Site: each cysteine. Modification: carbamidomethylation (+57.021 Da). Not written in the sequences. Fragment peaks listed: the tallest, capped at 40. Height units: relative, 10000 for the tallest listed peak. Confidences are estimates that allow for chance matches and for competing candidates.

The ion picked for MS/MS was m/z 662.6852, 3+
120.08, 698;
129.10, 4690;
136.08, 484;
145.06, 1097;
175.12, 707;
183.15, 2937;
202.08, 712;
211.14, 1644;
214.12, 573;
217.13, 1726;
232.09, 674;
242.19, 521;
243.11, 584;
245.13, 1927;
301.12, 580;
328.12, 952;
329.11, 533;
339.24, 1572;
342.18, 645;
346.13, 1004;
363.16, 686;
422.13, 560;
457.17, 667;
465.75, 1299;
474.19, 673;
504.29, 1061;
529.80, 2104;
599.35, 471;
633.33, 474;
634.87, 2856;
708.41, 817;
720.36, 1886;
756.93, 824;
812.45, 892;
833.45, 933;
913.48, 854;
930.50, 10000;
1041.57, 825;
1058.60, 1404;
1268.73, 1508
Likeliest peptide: SGSNQPFPIKPLSESKNR (confidence 99%)
Calculated mass: 1985.0330 Da
Mass error: +0.4 ppm
Bond coverage: 13 of 17
Residues the ladder does not order: S1-G2, P8-I9, S15-N17
Annotation: y8 at 930.50, PI-CO internal at 183.15, y11++ at 634.87, y9++ at 529.80, PF internal at 245.13, y6 at 720.36, PF-CO internal at 217.13, PI internal at 211.14, PIK internal at 339.24, y11 at 1268.73, y9 at 1058.60, y8++ at 465.75, b2 at 145.06, y4 at 504.29, b4 at 346.13, b4-H2O at 328.12, y7 at 833.45, y14-NH3++ at 812.45, y8-NH3 at 913.48, y9-NH3 at 1041.57, y13++ at 756.93, y12++ at 708.41, SN internal at 202.08, y1 at 175.12, immonium F at 120.08, b3 at 232.09, b5 at 474.19, b5-NH3 at 457.17, PFP internal at 342.18, NQ internal at 243.11, b4-NH3 at 329.11, IK internal at 242.19, y5 at 633.33

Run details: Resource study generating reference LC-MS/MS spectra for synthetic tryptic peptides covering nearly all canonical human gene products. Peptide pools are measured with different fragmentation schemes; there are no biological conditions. The sample: run type: standard. Fragmentation used: HCD. The sample consists of synthetic peptides.